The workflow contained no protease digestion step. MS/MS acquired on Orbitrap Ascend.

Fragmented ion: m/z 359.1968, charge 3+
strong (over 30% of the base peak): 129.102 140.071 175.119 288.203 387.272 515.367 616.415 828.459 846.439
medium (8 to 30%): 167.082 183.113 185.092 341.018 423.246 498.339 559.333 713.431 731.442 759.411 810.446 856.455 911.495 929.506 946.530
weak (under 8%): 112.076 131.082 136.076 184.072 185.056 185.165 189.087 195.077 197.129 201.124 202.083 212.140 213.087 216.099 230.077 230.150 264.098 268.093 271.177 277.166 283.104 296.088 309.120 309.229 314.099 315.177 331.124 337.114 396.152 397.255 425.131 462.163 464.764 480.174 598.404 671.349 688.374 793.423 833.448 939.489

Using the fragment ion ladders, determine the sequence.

With m/z 359.1968 and charge 3+, the precursor has a neutral mass of 1074.569 Da.

y ions, from the C-terminus, starting at water plus a proton (19.018):
y1 175.119: +156.101 = R
y2 288.203: +113.084 = L/I
y3 387.272: +99.069 = V
y4 515.367: +128.095 = K
y5 616.415: +101.048 = T
y6 731.442: +115.027 = D
y8 946.530: +215.088 = perhaps N + T, or Q + S (order unknown)
What remains between the final y ion and the whole peptide (MH+)? 129.05 = E

Reading, N- to C-terminus: E{215.088}DTKVLR (unresolved stretches are given as masses). Read L as L or I.

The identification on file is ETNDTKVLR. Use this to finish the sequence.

TN accounts for the 215.088 gap (calc. 215.091).
Calculated mass 1074.567 Da; observed 1074.569 Da.

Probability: 99%
Annotated peaks:
* 175.119 = y1
* 202.083 = internal ND-CO
* 212.140 = internal TK-H2O
* 213.087 = b2-H2O
* 216.099 = internal TN
* 230.077 = internal ND
* 230.150 = internal TK
* 271.177 = y2-NH3
* 288.203 = y2
* 331.124 = internal TND
* 387.272 = y3
* 423.246 = y7(2+)
* 464.764 = y8-H2O(2+)
* 498.339 = y4-NH3
* 515.367 = y4
* 598.404 = y5-H2O
* 616.415 = y5
* 713.431 = y6-H2O
* 731.442 = y6
* 828.459 = y7-NH3
* 929.506 = y8-NH3
* 946.530 = y8